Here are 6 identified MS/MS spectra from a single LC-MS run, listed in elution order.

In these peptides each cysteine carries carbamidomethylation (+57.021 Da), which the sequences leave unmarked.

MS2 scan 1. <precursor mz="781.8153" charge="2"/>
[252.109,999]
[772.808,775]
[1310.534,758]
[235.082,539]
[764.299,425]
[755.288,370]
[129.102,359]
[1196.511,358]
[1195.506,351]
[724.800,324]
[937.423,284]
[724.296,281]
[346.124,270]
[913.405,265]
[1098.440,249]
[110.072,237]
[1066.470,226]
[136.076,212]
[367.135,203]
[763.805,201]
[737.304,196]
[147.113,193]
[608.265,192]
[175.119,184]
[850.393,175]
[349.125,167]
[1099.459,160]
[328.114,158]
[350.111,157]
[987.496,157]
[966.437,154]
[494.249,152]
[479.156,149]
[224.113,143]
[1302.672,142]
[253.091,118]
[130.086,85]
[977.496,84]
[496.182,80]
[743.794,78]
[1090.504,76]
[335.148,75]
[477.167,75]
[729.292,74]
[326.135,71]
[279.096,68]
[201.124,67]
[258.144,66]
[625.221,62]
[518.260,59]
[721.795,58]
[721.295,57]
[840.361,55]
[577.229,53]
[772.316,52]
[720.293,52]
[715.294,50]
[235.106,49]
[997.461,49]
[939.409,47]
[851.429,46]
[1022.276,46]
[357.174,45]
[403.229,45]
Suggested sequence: NHDEESLECLCR via the M+1 peak
Confidence in the match: 90%
Order not shown by the fragments: C9-L10
Fragment assignments: 252.109 (b2), 772.808 (p-NH3^2+), 1310.534 (y10), 235.082 (b2-NH3), 1196.511 (y9 iso1), 1195.506 (y9), 724.800 (y11^2+ iso1), 937.423 (y7), 724.296 (y11^2+), 346.124 (internal-EES), 110.072 (immonium H), 1066.470 (y8), 367.135 (b3), 737.304 (y5), 608.265 (y4), 175.119 (y1), 850.393 (y6), 349.125 (b3-H2O), 328.114 (internal-EES-H2O), 350.111 (b3-NH3), 479.156 (b4-NH3), 224.113 (a2), 253.091 (internal-HD), 496.182 (b4), 335.148 (y2), 201.124 (internal-SL), 625.221 (b5), 772.316 (p-H2O^2+), 715.294 (y11-H2O^2+)

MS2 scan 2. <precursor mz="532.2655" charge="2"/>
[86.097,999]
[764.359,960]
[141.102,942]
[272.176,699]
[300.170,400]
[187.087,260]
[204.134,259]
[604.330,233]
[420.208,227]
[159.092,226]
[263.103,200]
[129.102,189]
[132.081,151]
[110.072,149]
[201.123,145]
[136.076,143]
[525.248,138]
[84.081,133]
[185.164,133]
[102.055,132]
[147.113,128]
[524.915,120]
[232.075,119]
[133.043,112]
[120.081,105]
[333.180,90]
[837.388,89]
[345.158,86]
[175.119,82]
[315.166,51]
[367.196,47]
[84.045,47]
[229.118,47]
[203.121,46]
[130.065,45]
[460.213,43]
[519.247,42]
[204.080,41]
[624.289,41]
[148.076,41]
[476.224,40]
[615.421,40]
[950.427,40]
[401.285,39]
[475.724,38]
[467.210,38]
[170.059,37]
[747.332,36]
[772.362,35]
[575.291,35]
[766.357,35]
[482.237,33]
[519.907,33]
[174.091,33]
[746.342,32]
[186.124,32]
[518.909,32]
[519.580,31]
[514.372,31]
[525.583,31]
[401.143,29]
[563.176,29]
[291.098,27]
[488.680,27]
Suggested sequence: LWCALSEGK
Confidence in the match: 99%
Order not shown by the fragments: A4-L5
Fragment assignments: 86.097 (immonium L/I), 764.359 (y7), 272.176 (a2), 300.170 (b2), 204.134 (y2), 604.330 (y6), 420.208 (y4), 159.092 (immonium W), 129.102 (y1-H2O), 201.123 (internal-LS), 84.081 (immonium K-NH3), 102.055 (immonium E), 147.113 (y1), 232.075 (internal-CA), 133.043 (immonium C(cam)), 333.180 (y3), 345.158 (internal-CAL), 315.166 (y3-H2O), 84.045 (immonium E-H2O), 204.080 (internal-CA-CO), 476.224 (y8^2+ iso1), 475.724 (y8^2+), 467.210 (y8-NH3^2+), 747.332 (y7-NH3), 186.124 (y2-H2O)

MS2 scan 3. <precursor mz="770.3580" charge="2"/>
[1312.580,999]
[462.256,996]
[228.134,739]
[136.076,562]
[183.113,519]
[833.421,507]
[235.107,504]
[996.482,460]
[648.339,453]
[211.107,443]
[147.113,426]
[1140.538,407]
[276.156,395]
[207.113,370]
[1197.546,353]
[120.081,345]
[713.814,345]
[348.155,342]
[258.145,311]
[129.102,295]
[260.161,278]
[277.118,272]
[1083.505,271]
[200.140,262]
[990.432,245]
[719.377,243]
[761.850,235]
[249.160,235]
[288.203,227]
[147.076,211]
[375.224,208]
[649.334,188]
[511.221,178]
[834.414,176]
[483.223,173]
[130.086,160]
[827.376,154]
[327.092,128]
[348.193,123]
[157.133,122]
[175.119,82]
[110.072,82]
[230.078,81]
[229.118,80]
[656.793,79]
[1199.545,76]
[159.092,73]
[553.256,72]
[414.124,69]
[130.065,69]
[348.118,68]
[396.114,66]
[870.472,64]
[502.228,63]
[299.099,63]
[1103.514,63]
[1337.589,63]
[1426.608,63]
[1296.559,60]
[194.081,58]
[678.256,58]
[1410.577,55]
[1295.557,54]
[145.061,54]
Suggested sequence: LNN(+0.98)GGSYNAWSVEK
Confidence in the match: 99%
Order not shown by the fragments: none
Fragment assignments: 1312.580 (y12), 462.256 (y4), 228.134 (b2), 136.076 (immonium Y), 833.421 (y7), 996.482 (y8), 648.339 (y5), 211.107 (b2-NH3), 147.113 (y1), 1140.538 (y10), 276.156 (y2), 1197.546 (y11), 713.814 (y13^2+), 258.145 (y2-H2O), 129.102 (y1-H2O), 1083.505 (y9), 200.140 (a2), 719.377 (y6), 761.850 (p-NH3^2+), 375.224 (y3), 130.086 (y1-NH3), 230.078 (internal-NN(+0.98)), 229.118 (internal-VE), 656.793 (y12^2+), 159.092 (immonium W), 502.228 (internal-WSVE), 1426.608 (y13), 1296.559 (y12-NH3 iso1), 1295.557 (y12-NH3), 145.061 (internal-GS)

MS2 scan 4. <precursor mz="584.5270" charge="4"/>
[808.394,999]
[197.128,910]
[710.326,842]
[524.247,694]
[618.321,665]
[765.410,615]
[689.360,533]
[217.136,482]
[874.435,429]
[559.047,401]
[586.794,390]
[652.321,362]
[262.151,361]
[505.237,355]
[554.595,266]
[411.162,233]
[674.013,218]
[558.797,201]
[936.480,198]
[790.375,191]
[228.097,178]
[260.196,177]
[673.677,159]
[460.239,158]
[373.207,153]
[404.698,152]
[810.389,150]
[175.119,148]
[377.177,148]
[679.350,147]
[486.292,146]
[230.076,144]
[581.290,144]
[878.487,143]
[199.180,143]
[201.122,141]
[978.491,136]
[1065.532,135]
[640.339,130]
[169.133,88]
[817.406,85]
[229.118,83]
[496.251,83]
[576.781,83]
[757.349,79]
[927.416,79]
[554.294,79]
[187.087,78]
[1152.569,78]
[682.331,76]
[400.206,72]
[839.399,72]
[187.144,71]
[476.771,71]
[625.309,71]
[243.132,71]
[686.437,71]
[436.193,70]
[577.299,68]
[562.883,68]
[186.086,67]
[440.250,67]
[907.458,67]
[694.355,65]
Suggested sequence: HGTDLWIDNMSSAVPNHSPEK
Confidence in the match: 99%
Order not shown by the fragments: H1-D4, I7-M10, P15-H17, P19-K21
Fragment assignments: 808.394 (y7), 710.326 (b6), 524.247 (b5), 411.162 (b4), 790.375 (y7-H2O), 460.239 (y4), 373.207 (y3), 404.698 (y7^2+), 978.491 (y9), 1065.532 (y10), 496.251 (a5), 576.781 (y11^2+), 1152.569 (y11), 682.331 (a6), 436.193 (internal-PNHS), 907.458 (y8)

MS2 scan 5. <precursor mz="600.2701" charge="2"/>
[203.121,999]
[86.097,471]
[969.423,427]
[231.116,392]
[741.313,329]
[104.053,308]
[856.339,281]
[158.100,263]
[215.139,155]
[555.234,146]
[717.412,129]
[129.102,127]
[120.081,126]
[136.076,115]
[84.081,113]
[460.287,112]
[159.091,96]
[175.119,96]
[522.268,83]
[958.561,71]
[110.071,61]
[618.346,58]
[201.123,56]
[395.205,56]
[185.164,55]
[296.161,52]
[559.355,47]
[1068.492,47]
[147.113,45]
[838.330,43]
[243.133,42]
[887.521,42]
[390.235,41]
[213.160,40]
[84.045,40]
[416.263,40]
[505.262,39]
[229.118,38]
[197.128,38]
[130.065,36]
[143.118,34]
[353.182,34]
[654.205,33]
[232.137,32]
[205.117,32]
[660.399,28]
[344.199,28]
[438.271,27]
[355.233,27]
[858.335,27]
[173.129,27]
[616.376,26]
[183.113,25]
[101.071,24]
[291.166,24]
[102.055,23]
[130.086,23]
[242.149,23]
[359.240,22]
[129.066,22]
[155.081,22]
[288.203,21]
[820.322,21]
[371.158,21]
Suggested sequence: MVLDWCYGR
Confidence in the match: 99%
Order not shown by the fragments: none
Fragment assignments: 203.121 (a2), 86.097 (immonium L/I), 969.423 (y7), 231.116 (b2), 741.313 (y5), 104.053 (immonium M), 856.339 (y6), 555.234 (y4), 136.076 (immonium Y), 159.091 (immonium W), 175.119 (y1), 201.123 (internal-LD-CO), 395.205 (y3), 185.164 (internal-VL-CO), 1068.492 (y8), 838.330 (y6-H2O), 213.160 (internal-VL), 229.118 (internal-LD), 232.137 (y2), 344.199 (b3), 371.158 (y5^2+)

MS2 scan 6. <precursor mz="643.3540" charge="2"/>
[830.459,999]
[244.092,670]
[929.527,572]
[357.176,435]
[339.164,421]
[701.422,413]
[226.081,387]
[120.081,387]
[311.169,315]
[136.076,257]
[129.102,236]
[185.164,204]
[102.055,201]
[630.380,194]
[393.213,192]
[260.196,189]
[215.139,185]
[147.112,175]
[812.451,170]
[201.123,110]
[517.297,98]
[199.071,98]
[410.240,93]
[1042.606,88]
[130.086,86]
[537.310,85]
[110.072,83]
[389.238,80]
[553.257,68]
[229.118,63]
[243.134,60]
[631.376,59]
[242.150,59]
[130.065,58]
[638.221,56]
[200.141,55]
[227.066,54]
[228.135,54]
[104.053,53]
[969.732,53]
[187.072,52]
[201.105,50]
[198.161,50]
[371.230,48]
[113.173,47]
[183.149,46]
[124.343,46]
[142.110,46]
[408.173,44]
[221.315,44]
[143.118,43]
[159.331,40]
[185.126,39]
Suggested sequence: ENLVEALQELK
Confidence in the match: 99%
Order not shown by the fragments: E1-N2
Fragment assignments: 830.459 (y7), 244.092 (b2), 929.527 (y8), 357.176 (b3), 339.164 (b3-H2O), 701.422 (y6), 226.081 (b2-H2O), 129.102 (y1-H2O), 102.055 (a1), 630.380 (y5), 260.196 (y2), 215.139 (internal-EL-CO), 147.112 (y1), 812.451 (y7-H2O), 201.123 (internal-VE-CO), 517.297 (y4), 1042.606 (y9), 130.086 (y1-NH3), 389.238 (y3), 229.118 (internal-VE), 243.134 (internal-EL), 242.150 (internal-LQ), 200.141 (internal-NL-CO), 227.066 (b2-NH3), 228.135 (internal-NL), 371.230 (y3-H2O), 185.126 (internal-AL)

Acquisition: Sample origin: Homo sapiens. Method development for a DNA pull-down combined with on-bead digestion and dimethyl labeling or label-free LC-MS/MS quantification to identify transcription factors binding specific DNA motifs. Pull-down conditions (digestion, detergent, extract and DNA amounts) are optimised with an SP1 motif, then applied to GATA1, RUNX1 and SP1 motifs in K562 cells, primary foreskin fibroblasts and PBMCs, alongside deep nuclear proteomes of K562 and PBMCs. Sample conditions: material: peripheral blood mononuclear cell nuclear extract; treatment: none (nuclear proteome); extract: nuclear extract, FASP digest; method: label-free, SAX fractionation; fraction: SAX pH 6. The peptides come from proteins digested with trypsin. MS2 fragmentation method: HCD.